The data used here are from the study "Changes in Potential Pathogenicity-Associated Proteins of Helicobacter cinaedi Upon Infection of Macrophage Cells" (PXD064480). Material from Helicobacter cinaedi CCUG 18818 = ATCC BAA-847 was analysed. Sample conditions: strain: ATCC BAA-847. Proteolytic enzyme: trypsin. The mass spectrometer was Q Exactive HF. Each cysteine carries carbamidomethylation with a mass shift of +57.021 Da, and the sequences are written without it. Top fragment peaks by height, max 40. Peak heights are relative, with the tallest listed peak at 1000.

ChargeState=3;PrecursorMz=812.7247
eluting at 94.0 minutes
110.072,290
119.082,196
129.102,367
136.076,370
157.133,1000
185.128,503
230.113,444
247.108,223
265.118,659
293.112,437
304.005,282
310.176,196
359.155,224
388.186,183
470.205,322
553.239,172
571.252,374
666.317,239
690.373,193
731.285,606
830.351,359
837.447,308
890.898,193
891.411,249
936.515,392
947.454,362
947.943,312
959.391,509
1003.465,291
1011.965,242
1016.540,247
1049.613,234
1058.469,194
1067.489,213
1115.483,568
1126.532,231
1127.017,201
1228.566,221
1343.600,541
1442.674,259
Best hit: ALTQELGGSHVDLGVEVCTCYK
How sure: 0.99
Modified residues: only the fixed ones | Formula: C103H166N28O36S2 | Calculated mass: 2435.1461 Da | Precursor mass error: +2.5 ppm | Explained intensity: 68% | Order not fixed by the main ion series: A1-L2, T3-Q4, G7-H10, Y21-K22
What each peak is: {"310.176": "y_2", "470.205": "y_3", "571.252": "y_4", "731.285": "y_5", "830.351": "y_6", "959.391": "y_7", "1058.469": "y_8", "1115.483": "y_9", "1228.566": "y_10", "1343.600": "y_11", "1442.674": "y_12", "890.898": "y_16++", "947.454": "y_17++", "1011.965": "y_18++", "1126.532": "y_20++", "185.128": "b_2", "129.102": "y_1-H2O", "553.239": "y_4-H2O", "1003.465": "y_18-NH3++", "1067.489": "y_19-NH3++", "157.133": "a_2", "230.113": "internal TQ", "359.155": "internal TQE", "110.072": "imm(H)", "136.076": "imm(Y)"}